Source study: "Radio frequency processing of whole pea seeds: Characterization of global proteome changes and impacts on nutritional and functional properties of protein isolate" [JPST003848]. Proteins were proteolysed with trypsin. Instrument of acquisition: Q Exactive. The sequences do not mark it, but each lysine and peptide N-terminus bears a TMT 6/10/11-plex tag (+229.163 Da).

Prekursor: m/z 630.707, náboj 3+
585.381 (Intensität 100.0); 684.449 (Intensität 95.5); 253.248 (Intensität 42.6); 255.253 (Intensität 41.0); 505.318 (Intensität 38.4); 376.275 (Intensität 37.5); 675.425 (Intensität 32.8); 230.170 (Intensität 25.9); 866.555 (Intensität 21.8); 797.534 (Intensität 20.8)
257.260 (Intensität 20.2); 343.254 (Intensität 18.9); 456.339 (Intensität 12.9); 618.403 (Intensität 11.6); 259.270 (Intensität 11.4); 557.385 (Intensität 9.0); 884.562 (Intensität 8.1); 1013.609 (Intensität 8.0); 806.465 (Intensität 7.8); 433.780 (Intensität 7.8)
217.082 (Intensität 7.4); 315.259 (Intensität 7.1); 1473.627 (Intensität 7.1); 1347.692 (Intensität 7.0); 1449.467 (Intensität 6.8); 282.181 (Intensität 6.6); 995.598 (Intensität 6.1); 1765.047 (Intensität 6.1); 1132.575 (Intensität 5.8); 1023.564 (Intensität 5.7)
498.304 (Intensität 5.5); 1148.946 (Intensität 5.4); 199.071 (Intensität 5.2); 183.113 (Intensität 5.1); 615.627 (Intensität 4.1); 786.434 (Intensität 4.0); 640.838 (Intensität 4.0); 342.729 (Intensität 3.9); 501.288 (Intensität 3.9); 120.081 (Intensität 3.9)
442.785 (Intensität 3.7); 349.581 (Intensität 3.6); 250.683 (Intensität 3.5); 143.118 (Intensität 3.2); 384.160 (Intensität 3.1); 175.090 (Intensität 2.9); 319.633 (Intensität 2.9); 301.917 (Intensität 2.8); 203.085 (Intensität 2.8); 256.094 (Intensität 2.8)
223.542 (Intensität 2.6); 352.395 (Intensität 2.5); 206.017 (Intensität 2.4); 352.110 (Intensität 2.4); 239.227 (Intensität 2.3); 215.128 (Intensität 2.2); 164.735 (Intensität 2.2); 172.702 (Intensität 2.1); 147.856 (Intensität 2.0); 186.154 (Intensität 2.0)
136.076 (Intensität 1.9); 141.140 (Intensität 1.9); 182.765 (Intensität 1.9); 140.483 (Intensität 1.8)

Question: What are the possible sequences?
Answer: LLEVLSEAMGLEK (confident)

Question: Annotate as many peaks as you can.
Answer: AM-CO internal 175.090, SE-H2O internal 199.071, AM internal 203.085, SE internal 217.082, cleaved tag 230.170, a1+ 315.259, b1+ 343.254, y1+ 376.275, b2+ 456.339, y2+ 505.318, a3+ 557.385, b3+ 585.381, y3+ 618.403, y4+ 675.425, b4+ 684.449, b5+ 797.534, y5+ 806.465, b6-H2O+ 866.555, b6+ 884.562, b7-H2O+ 995.598, b7+ 1013.609

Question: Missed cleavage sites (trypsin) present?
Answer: Zero missed sites.

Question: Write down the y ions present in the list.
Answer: y1, y2, y3, y4 and y5.